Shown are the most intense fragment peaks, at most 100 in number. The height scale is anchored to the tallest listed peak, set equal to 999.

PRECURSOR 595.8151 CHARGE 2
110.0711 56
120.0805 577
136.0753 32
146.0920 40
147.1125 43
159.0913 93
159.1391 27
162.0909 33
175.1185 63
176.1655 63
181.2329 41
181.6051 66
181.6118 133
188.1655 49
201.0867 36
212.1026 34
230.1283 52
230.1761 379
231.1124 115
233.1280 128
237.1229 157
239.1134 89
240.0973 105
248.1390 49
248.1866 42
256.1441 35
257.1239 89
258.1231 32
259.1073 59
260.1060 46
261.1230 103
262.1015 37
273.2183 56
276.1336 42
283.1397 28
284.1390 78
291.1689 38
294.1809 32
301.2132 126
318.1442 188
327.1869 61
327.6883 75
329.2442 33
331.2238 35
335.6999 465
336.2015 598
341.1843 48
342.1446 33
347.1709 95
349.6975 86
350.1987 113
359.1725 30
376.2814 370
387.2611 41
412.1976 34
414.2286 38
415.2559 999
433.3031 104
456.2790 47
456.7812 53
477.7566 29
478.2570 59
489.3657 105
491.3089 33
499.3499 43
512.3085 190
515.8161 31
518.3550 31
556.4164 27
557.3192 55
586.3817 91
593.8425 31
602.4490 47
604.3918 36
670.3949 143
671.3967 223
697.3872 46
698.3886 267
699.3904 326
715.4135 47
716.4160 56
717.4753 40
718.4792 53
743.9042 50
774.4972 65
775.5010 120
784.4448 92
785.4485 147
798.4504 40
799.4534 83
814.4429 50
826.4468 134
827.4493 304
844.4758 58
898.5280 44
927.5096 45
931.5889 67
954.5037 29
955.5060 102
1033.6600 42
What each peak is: {"120.08": "imm. F", "159.09": "imm. W", "237.12": "y2", "273.22": "a1", "301.21": "b1", "387.26": "a2", "415.26": "b2", "512.31": "b3", "670.39": "a4", "698.39": "b4", "798.45": "a5", "826.45": "b5", "954.50": "b6"}
Peptide matches:
* [TMT6plex]-ANPWQQFA | 95%
Mods: a TMT 6/10/11-plex tag on the N-terminus
Molecular formula: C53[13C]4H80N13[15N]O14
Theoretical neutral mass: 1189.6083 Da
Precursor error: +6.2 ppm
Intensity explained: 28%
From protein: Small ribosomal subunit protein bS1 (rpsA, P0AG69)
Species: Escherichia coli
Peptide ends: one end was not made by the enzyme
Order taken from the database: F7-A8

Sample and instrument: Taxon: Escherichia coli. Conditions of this sample: strain: DH5-alpha; material: cell lysate digest; medium: LB broth. The peptides result from digestion with trypsin. Acquisition details: instrument Orbitrap Fusion, fragmentation HCD.